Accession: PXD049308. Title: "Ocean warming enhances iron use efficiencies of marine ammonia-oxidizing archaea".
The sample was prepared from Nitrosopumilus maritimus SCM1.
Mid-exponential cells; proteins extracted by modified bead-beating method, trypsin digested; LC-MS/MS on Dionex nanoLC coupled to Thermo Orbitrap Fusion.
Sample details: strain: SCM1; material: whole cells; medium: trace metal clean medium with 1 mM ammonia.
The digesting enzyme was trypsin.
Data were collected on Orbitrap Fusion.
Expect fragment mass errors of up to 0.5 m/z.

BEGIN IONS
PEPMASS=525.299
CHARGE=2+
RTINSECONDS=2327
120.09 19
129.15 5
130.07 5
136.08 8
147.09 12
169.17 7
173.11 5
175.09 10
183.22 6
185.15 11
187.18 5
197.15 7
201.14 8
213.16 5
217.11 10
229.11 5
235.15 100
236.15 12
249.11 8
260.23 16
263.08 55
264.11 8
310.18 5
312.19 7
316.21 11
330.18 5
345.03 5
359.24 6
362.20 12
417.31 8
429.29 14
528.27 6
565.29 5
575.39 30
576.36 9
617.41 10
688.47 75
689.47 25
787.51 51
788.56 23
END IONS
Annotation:
147.09,y1
260.23,y2
359.24,y3
575.39,y5
688.47,y6
787.51,y7
263.08,b2
362.20,b3
129.15,y1-H2O
235.15,a2
120.09,Imm-F
576.36,y5 isotope
689.47,y6 isotope
788.56,y7 isotope
Interpretation: DFVISEVLK - high, 99%
PTMs: none; Matched intensity: 69%; Backbone bonds with an ion: 6 of 8; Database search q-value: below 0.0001; Protein match: Uncharacterized protein (Nmar_1462, A9A3U6); Position in protein: 536-544; Taxon: Nitrosopumilus maritimus; Measured neutral mass: 1048.583 Da